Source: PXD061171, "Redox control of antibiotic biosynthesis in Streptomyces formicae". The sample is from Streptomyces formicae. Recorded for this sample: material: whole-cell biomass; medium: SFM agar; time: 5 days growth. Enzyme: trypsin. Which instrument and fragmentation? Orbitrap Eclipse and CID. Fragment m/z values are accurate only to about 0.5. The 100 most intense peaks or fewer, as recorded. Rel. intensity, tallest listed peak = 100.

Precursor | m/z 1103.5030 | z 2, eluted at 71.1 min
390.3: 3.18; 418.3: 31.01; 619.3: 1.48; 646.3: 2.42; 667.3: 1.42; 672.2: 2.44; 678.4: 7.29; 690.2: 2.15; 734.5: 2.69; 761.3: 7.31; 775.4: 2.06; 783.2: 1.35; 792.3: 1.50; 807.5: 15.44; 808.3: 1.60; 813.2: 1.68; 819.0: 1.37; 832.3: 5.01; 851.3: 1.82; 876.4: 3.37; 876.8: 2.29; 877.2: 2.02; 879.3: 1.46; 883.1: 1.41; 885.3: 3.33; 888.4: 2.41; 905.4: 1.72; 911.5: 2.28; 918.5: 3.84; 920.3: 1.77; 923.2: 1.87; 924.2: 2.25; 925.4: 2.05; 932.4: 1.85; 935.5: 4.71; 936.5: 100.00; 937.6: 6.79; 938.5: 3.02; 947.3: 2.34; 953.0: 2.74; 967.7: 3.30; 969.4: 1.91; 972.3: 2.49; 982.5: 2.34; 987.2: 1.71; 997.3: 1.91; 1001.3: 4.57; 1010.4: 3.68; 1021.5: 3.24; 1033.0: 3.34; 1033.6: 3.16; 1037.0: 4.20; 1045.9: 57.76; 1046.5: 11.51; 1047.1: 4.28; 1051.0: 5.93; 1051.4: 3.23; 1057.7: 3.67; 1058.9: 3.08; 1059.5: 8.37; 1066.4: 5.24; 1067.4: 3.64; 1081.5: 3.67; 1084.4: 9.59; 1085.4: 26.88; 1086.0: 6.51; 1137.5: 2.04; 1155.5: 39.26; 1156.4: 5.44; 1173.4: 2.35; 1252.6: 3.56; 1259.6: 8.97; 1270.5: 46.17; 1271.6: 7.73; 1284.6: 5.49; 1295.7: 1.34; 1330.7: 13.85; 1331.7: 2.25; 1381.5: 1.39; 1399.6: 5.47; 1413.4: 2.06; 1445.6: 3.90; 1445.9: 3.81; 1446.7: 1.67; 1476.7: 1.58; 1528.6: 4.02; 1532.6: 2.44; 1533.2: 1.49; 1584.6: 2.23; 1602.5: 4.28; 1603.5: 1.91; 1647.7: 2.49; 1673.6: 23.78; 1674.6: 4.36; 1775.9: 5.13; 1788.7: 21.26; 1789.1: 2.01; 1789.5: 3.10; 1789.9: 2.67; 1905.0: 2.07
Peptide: (+304.21)-LPYEEPPEADSDGAEDAP [0.99]
Formula: C89[13C]7H141N19[15N]2O38
Theoretical neutral mass: 2204.9922 Da
Intensity explained: 57%
Organism: Streptomyces formicae
Neutral mass: 2204.991 Da
Stretches of unproven order: P2-Y3, P7-E8, G13-A14, D16-P18
Assignments: 761.3 [y8]; 876.4 [y9 +D]; 947.3 [y10 +A]; 1173.4 [y12 +PE]; 1270.5 [y13 +P]; 1399.6 [y14 +E]; 1528.6 [y15 +E]; 1788.7 [y17 +PY]; 418.3 [b1 +(+304.21)-L]; 678.4 [b3 +PY]; 807.5 [b4 +E]; 936.5 [b5 +E]; 1033.6 [b6 +P]; 1259.6 [b8 +PE]; 1330.7 [b9 +A]; 1532.6 [b11 +DS]; 1647.7 [b12 +D]; 1775.9 [b14 +GA]; 1905.0 [b15 +E]; 1155.5 [y12-18]; 1252.6 [y13-18]; 1673.6 [y16-18]; 918.5 [b5-18]; 390.3 [a1]; 937.6 [b5 M+1]; 1156.4 [y12-18 M+1]; 1271.6 [y13 M+1]; 1331.7 [b9 M+1]; 1674.6 [y16-18 M+1]